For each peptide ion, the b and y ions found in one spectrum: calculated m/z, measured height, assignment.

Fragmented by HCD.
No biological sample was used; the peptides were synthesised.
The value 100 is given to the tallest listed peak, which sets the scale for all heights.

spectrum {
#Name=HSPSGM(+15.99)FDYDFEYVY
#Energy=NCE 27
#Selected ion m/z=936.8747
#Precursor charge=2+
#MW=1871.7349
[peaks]
1429.54 = 100 "b12"
1153.43 = 75 "b10"
281.15 = 48 "y2"
715.27 = 47 "b12++"
1592.60 = 44 "b13"
1038.40 = 32 "b9"
875.34 = 28 "b8"
650.75 = 25 "b11++"
519.70 = 25 "b9++"
438.17 = 22 "b8++"
}

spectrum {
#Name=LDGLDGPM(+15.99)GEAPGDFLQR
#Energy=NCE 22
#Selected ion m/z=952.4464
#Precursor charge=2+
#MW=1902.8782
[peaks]
832.43 = 100 "y7"
903.47 = 47 "y8"
1072.46 = 42 "b11"
695.82 = 33 "y13++"
514.25 = 28 "b5"
838.39 = 28 "y16++"
1390.64 = 26 "y13"
753.34 = 24 "y14++"
1001.42 = 22 "b10"
1089.53 = 16 "y10"
667.31 = 16 "y12++"
563.33 = 15 "y4"
303.18 = 10 "y2"
175.12 = 10 "y1"
1333.62 = 10 "y12"
815.36 = 10 "b8"
1505.67 = 8 "y14"
416.26 = 8 "y3"
286.14 = 7 "b3"
1032.51 = 6 "y9"
895.90 = 6 "y17++"
809.88 = 6 "y15++"
571.27 = 5 "b6"
1341.56 = 5 "b14"
399.22 = 4 "b4"
1729.77 = 4 "b17"
872.38 = 4 "b9"
735.38 = 3 "y6"
1488.63 = 3 "b15"
1601.72 = 2 "b16"
678.36 = 2 "y5"
1236.57 = 1 "y11"
229.12 = 1 "b2"
1169.51 = 1 "b12"
1226.54 = 1 "b13"
668.33 = 1 "b7"
}

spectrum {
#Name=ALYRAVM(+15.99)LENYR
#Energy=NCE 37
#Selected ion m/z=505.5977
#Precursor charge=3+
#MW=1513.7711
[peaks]
665.83 = 100 "y10++"
452.23 = 99 "y3"
694.35 = 89 "y5"
581.27 = 88 "y4"
674.40 = 60 "b6"
175.12 = 58 "y1"
185.13 = 37 "b2"
575.33 = 34 "b5"
504.29 = 32 "b4"
821.43 = 23 "b7"
338.18 = 22 "y2"
722.37 = 20 "y11++"
841.39 = 11 "y6"
584.30 = 10 "y9++"
506.25 = 5 "y8++"
1011.49 = 4 "y8"
337.70 = 4 "b6++"
411.22 = 4 "b7++"
252.65 = 3 "b4++"
934.52 = 2 "b8"
940.46 = 2 "y7"
347.68 = 1 "y5++"
}

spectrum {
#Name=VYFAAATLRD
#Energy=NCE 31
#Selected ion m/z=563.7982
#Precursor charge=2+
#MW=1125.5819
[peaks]
864.46 = 100 "y8"
717.39 = 66 "y7"
646.35 = 57 "y6"
263.14 = 42 "b2"
575.31 = 29 "y5"
504.28 = 13 "y4"
1027.52 = 12 "y9"
410.21 = 9 "b3"
290.15 = 6 "y2"
403.23 = 3 "y3"
481.24 = 2 "b4"
432.73 = 1 "y8++"
552.28 = 1 "b5"
359.20 = 1 "y7++"
323.68 = 1 "y6++"
134.04 = 1 "y1"
}

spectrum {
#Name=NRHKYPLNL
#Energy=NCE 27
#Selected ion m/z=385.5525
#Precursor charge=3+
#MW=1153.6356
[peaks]
455.26 = 100 "b7++"
512.28 = 68 "b8++"
132.10 = 67 "y1"
699.37 = 44 "b5"
398.71 = 36 "b6++"
350.19 = 27 "b5++"
408.21 = 18 "b3"
536.31 = 16 "b4"
271.15 = 11 "b2"
246.14 = 11 "y2"
520.80 = 8 "y8++"
268.66 = 6 "b4++"
204.61 = 3 "b3++"
}

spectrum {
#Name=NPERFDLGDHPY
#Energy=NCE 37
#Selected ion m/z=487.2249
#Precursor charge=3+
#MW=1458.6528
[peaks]
279.13 = 100 "y2"
588.24 = 23 "y5"
701.33 = 8 "y6"
531.22 = 5 "y4"
416.19 = 5 "y3"
816.35 = 4 "y7"
380.17 = 3 "b6++"
182.08 = 3 "y1"
1044.47 = 2 "b9"
624.79 = 2 "y10++"
759.34 = 2 "b6"
560.26 = 2 "y9++"
351.17 = 1 "y6++"
963.42 = 1 "y8"
644.32 = 1 "b5"
673.31 = 1 "y11++"
212.10 = 1 "b2"
497.25 = 1 "b4"
294.62 = 1 "y5++"
341.15 = 1 "b3"
}

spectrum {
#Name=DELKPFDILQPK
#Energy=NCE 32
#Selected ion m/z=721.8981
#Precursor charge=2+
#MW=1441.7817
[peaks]
957.54 = 100 "y8"
244.17 = 61 "y2"
245.08 = 57 "b2"
543.32 = 14 "y9++"
598.39 = 10 "y5"
358.16 = 9 "b3"
1085.64 = 8 "y9"
479.27 = 8 "y8++"
845.40 = 8 "b7"
372.22 = 7 "y3"
1199.63 = 6 "b10"
485.31 = 5 "y4"
147.11 = 5 "y1"
860.49 = 4 "y7"
1071.57 = 4 "b9"
583.31 = 3 "b5"
599.86 = 3 "y10++"
664.38 = 2 "y11++"
730.38 = 1 "b6"
1198.72 = 1 "y10"
486.26 = 1 "b4"
423.21 = 1 "b7++"
536.29 = 1 "b9++"
}

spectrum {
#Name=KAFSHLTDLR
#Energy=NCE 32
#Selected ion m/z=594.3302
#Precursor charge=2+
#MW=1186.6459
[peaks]
288.20 = 100 "y2"
900.46 = 31 "b8"
988.52 = 19 "y8"
841.45 = 19 "y7"
617.36 = 18 "y5"
175.12 = 17 "y1"
1059.56 = 14 "y9"
530.28 = 13 "y9++"
754.42 = 13 "y6"
494.76 = 10 "y8++"
504.28 = 9 "y4"
571.30 = 7 "b5"
377.71 = 5 "y6++"
684.38 = 5 "b6"
200.14 = 5 "b2"
347.21 = 4 "b3"
421.23 = 4 "y7++"
434.24 = 3 "b4"
403.23 = 2 "y3"
}

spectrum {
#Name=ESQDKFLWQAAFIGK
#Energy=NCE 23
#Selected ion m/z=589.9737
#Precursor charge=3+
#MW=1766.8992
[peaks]
606.36 = 100 "y6"
734.42 = 60 "y7"
535.32 = 36 "y5"
460.75 = 31 "y8++"
712.39 = 21 "y12++"
776.42 = 18 "y13++"
848.41 = 17 "b7"
367.71 = 16 "y7++"
920.50 = 16 "y8"
464.29 = 15 "y4"
204.13 = 11 "y2"
581.78 = 9 "b9++"
517.75 = 7 "b8++"
654.88 = 7 "y11++"
1034.49 = 6 "b8"
819.94 = 6 "y14++"
317.22 = 6 "y3"
617.30 = 5 "b10++"
217.08 = 5 "b2"
303.68 = 3 "y6++"
652.82 = 2 "b11++"
147.11 = 2 "y1"
782.89 = 2 "b13++"
588.26 = 2 "b5"
424.71 = 2 "b7++"
590.83 = 2 "y10++"
460.17 = 1 "b4"
811.40 = 1 "b14++"
726.35 = 1 "b12++"
268.17 = 1 "y5++"
}

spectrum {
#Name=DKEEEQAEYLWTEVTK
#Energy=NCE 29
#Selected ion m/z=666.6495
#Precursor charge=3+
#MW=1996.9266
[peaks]
763.40 = 100 "y6"
577.32 = 44 "y5"
959.40 = 42 "b8"
876.48 = 34 "y7"
1122.46 = 29 "b9"
1039.55 = 27 "y8"
830.35 = 17 "b7"
759.32 = 14 "b6"
476.27 = 12 "y4"
248.16 = 12 "y2"
1235.54 = 9 "b10"
347.23 = 9 "y3"
480.20 = 8 "b8++"
1168.59 = 8 "y9"
631.26 = 8 "b5"
380.16 = 7 "b6++"
147.11 = 6 "y1"
502.21 = 6 "b4"
415.68 = 5 "b7++"
382.20 = 4 "y6++"
561.73 = 4 "b9++"
438.74 = 3 "y7++"
244.13 = 3 "b2"
1239.63 = 3 "y10"
373.17 = 2 "b3"
187.09 = 2 "b3++"
618.27 = 2 "b10++"
926.42 = 1 "b15++"
520.28 = 1 "y8++"
}

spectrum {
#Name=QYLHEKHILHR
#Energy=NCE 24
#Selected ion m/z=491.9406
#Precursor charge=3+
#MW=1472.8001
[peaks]
591.85 = 100 "y9++"
338.21 = 82 "y5++"
425.26 = 60 "y3"
535.30 = 58 "y8++"
538.35 = 56 "y4"
402.25 = 39 "y6++"
175.12 = 30 "y1"
673.38 = 27 "y10++"
466.77 = 21 "y7++"
292.13 = 14 "b2"
312.18 = 13 "y2"
675.40 = 12 "y5"
650.35 = 9 "b10++"
671.31 = 8 "b5"
269.68 = 7 "y4++"
468.74 = 7 "b7++"
542.27 = 3 "b4"
803.50 = 2 "y6"
581.82 = 2 "b9++"
932.54 = 2 "y7"
}

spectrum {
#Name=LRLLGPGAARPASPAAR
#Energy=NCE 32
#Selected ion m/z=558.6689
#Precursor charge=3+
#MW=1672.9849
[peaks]
702.91 = 100 "y15++"
669.37 = 84 "y7"
503.32 = 66 "b10++"
589.82 = 60 "y13++"
175.12 = 57 "y1"
750.44 = 52 "b16++"
646.37 = 45 "y14++"
714.93 = 39 "b15++"
630.88 = 27 "b13++"
561.31 = 25 "y12++"
335.19 = 15 "y7++"
414.25 = 14 "y4"
270.19 = 11 "b2"
501.28 = 11 "y5"
778.49 = 11 "b8"
572.32 = 10 "y6"
496.36 = 7 "b4"
389.75 = 7 "b8++"
849.53 = 6 "b9"
413.24 = 4 "y8++"
383.28 = 4 "b3"
}

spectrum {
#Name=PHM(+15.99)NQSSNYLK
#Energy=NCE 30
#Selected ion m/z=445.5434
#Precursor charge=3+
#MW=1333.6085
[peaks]
624.34 = 100 "y5"
711.37 = 99 "y6"
147.11 = 86 "y1"
235.12 = 56 "b2"
248.60 = 53 "b4++"
260.20 = 38 "y2"
496.20 = 35 "b4"
382.15 = 34 "b3"
537.30 = 30 "y4"
312.63 = 23 "b5++"
423.26 = 23 "y3"
912.36 = 11 "b8"
}

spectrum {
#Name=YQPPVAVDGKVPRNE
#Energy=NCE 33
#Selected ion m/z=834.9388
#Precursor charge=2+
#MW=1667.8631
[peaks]
689.38 = 100 "y13++"
1377.75 = 15 "y13"
799.44 = 14 "y7"
640.85 = 14 "y12++"
292.13 = 10 "b2"
914.47 = 8 "y8"
515.26 = 8 "y4"
1280.70 = 8 "y12"
1084.57 = 7 "y10"
1013.54 = 4 "y9"
614.33 = 3 "y5"
1183.64 = 3 "y11"
542.79 = 2 "y10++"
592.33 = 2 "y11++"
742.42 = 1 "y6"
389.18 = 1 "b3"
507.27 = 1 "y9++"
418.20 = 1 "y3"
400.22 = 1 "y7++"
457.74 = 1 "y8++"
148.06 = 1 "y1"
486.23 = 1 "b4"
}